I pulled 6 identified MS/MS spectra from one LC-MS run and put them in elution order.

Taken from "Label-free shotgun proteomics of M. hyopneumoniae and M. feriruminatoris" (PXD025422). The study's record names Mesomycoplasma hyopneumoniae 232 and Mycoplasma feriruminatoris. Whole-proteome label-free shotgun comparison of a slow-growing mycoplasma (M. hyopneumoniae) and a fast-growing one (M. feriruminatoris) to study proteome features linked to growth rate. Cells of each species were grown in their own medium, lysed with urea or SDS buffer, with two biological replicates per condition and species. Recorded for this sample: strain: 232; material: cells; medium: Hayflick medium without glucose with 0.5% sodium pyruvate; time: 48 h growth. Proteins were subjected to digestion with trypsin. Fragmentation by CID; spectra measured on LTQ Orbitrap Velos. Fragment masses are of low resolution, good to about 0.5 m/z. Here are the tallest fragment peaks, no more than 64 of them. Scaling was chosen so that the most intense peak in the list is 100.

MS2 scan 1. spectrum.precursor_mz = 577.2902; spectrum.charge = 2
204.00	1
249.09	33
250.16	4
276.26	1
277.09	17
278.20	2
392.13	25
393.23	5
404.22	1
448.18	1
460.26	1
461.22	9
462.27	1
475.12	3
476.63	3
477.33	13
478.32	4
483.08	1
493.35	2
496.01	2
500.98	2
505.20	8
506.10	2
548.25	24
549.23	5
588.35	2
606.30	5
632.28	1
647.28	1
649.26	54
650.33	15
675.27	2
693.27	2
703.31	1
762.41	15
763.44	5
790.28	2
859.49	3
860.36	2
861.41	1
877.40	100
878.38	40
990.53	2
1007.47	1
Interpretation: YIDITSGQEK, 99%
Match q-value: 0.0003
Organism: Mesomycoplasma hyopneumoniae
Fragment assignments: 404.22 -> y(3) +QEK | 461.22 -> y(4) +G | 548.25 -> y(5) +S | 649.26 -> y(6) +T | 762.41 -> y(7) +I | 877.40 -> y(8) +D | 990.53 -> y(9) +I | 277.09 -> b(2) +YI | 392.13 -> b(3) +D | 505.20 -> b(4) +I | 606.30 -> b(5) +T | 1007.47 -> b(9) | 859.49 -> y(8)-H2O | 588.35 -> b(5)-H2O | 675.27 -> b(6)-H2O | 249.09 -> a(2) | 477.33 -> a(4) | 393.23 -> b(3) 13C | 462.27 -> y(4) 13C | 506.10 -> b(4) 13C | 549.23 -> y(5) 13C | 650.33 -> y(6) 13C | 763.44 -> y(7) 13C

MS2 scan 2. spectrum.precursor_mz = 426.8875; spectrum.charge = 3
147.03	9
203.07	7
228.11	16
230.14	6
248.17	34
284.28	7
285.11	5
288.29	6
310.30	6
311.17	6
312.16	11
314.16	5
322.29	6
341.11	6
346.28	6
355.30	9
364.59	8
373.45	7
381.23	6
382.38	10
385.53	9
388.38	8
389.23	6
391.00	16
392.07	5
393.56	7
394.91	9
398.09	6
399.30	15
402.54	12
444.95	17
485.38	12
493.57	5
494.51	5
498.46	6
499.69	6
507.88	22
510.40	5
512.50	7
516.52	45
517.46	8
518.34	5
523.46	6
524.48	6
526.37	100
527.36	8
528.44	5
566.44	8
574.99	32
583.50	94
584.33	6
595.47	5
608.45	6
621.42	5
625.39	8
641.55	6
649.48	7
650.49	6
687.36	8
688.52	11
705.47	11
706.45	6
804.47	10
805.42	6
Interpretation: INYLHQFDTK, 99%
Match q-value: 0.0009
Fragment assignments: 147.03 -> y(1) +K | 248.17 -> y(2) +T | 388.38 -> y(6) 2+ | 444.95 -> y(7) 2+ +L | 526.37 -> y(8) 2+ +Y | 583.50 -> y(9) 2+ +N | 228.11 -> b(2) +IN | 391.00 -> b(3) +Y | 385.53 -> b(6) 2+ +LHQ | 516.52 -> b(8) 2+ +FD | 230.14 -> y(2)-H2O | 312.16 -> b(5)-H2O 2+ | 392.07 -> b(3) 13C

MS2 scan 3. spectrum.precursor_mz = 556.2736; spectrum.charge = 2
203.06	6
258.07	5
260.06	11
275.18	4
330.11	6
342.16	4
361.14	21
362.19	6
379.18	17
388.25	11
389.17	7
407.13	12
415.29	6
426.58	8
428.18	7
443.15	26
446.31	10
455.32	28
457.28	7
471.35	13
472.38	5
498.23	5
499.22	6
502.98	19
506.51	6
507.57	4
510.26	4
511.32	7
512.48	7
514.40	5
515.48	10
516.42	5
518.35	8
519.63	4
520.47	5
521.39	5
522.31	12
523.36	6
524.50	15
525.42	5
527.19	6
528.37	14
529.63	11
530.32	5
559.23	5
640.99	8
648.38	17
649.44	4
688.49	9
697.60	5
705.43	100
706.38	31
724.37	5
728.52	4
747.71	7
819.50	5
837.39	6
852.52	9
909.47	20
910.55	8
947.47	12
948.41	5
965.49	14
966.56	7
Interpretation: SDGFGLM[+15.9949]LQK, 90%
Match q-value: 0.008
Organism: Mesomycoplasma hyopneumoniae
Fragment assignments: 275.18 -> y(2) +QK | 388.25 -> y(3) +L | 648.38 -> y(5) +LM[+15.9949] | 705.43 -> y(6) +G | 852.52 -> y(7) +F | 909.47 -> y(8) +G | 455.32 -> y(8) 2+ | 203.06 -> b(2) +SD | 260.06 -> b(3) +G | 407.13 -> b(4) +F | 724.37 -> b(7) +GLM[+15.9949] | 837.39 -> b(8) +L | 965.49 -> b(9) +Q | 258.07 -> y(2)-NH3 | 518.35 -> y(4)-NH3 | 559.23 -> b(6)-H2O | 947.47 -> b(9)-H2O | 379.18 -> a(4) | 649.44 -> y(5) 13C | 706.38 -> y(6) 13C | 910.55 -> y(8) 13C | 966.56 -> b(9) 13C

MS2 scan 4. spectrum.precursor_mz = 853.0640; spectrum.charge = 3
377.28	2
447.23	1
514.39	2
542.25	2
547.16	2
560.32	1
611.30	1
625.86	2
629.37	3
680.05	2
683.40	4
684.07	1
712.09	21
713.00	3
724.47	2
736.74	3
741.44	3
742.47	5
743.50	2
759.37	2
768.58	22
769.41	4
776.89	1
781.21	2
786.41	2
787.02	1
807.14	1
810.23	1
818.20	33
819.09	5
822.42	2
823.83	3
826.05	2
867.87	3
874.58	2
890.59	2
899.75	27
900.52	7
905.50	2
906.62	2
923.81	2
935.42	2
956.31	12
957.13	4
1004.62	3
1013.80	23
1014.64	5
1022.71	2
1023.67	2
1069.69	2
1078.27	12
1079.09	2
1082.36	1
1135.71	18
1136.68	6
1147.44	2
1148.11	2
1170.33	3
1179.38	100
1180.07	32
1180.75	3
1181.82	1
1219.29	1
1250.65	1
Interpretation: SLSDEDLYVIGDSAAM[+15.9949]FHNVTEK, 99%
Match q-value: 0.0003
Organism: Mesomycoplasma hyopneumoniae
Fragment assignments: 683.40 -> y(12) 2+ | 712.09 -> y(13) 2+ +G | 768.58 -> y(14) 2+ +I | 818.20 -> y(15) 2+ +V | 899.75 -> y(16) 2+ +Y | 956.31 -> y(17) 2+ +L | 1013.80 -> y(18) 2+ +D | 1078.27 -> y(19) 2+ +E | 1179.38 -> y(21) 2+ +SD | 786.41 -> y(21) 3+ | 629.37 -> b(6)-H2O | 742.47 -> b(7)-H2O | 1135.71 -> y(20) 2+ or b(10) | 743.50 -> b(7)-H2O 13C

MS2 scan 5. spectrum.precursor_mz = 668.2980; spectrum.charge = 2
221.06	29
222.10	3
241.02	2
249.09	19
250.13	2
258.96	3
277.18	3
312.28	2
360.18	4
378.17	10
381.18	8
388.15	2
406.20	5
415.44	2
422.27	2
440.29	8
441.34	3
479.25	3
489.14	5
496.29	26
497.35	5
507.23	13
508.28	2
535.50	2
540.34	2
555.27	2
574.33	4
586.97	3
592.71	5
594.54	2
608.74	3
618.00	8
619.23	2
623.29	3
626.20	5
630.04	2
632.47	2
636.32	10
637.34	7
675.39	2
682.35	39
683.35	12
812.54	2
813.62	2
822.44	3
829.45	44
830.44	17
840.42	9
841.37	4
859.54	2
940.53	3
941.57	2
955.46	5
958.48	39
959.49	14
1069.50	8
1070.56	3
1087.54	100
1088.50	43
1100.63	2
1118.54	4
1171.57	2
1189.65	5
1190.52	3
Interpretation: TFEEFWDYAK, 99%
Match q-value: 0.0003
Organism: Mesomycoplasma hyopneumoniae
Fragment assignments: 381.18 -> y(3) +YAK | 496.29 -> y(4) +D | 682.35 -> y(5) +W | 829.45 -> y(6) +F | 415.44 -> y(6) 2+ | 958.48 -> y(7) +E | 1087.54 -> y(8) +E | 618.00 -> y(9) 2+ +F | 249.09 -> b(2) +TF | 378.17 -> b(3) +E | 507.23 -> b(4) +E | 840.42 -> b(6) +FW | 955.46 -> b(7) +D | 1118.54 -> b(8) +Y | 1189.65 -> b(9) +A | 940.53 -> y(7)-H2O | 1069.50 -> y(8)-H2O | 360.18 -> b(3)-H2O | 636.32 -> b(5)-H2O | 822.44 -> b(6)-H2O | 1171.57 -> b(9)-H2O | 221.06 -> a(2) | 497.35 -> y(4) 13C | 508.28 -> b(4) 13C | 683.35 -> y(5) 13C | 830.44 -> y(6) 13C | 841.37 -> b(6) 13C | 941.57 -> y(7)-H2O 13C | 959.49 -> y(7) 13C | 1088.50 -> y(8) 13C | 1190.52 -> b(9) 13C

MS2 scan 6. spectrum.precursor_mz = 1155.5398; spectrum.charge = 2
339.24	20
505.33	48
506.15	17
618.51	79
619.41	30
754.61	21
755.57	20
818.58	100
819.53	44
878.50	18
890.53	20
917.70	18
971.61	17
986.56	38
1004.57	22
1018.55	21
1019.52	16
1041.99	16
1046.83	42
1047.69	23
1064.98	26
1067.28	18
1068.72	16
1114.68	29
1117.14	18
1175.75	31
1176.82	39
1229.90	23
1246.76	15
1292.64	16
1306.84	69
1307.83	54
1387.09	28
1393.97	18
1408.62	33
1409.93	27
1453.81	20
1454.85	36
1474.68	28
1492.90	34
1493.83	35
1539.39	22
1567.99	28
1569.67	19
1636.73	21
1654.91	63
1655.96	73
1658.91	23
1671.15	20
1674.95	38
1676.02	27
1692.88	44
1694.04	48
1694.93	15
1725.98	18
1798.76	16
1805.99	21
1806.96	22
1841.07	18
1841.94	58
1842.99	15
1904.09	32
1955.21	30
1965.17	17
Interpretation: EVQIDASNFMEEVSILDQDK, 99%
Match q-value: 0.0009
Organism: Mesomycoplasma hyopneumoniae
Fragment assignments: 505.33 -> y(4) | 618.51 -> y(5) +L | 818.58 -> y(7) +SI | 917.70 -> y(8) +V | 1046.83 -> y(9) +E | 1175.75 -> y(10) +E | 1306.84 -> y(11) +M | 1453.81 -> y(12) +F | 1567.99 -> y(13) +N | 1654.91 -> y(14) +S | 1725.98 -> y(15) +A | 1841.07 -> y(16) +D | 1041.99 -> y(18) 2+ +QI | 1004.57 -> b(9) | 1393.97 -> b(12) +MEE | 1492.90 -> b(13) +V | 1692.88 -> b(15) +SI | 1805.99 -> b(16) +L | 339.24 -> b(3)-H2O | 986.56 -> b(9)-H2O | 1246.76 -> b(11)-H2O | 1474.68 -> b(13)-H2O | 1674.95 -> b(15)-H2O | 506.15 -> y(4) 13C | 619.41 -> y(5) 13C | 819.53 -> y(7) 13C | 1047.69 -> y(9) 13C | 1307.83 -> y(11) 13C | 1493.83 -> b(13) 13C | 1655.96 -> y(14) 13C | 1676.02 -> b(15)-H2O 13C | 1694.04 -> b(15) 13C | 1806.96 -> b(16) 13C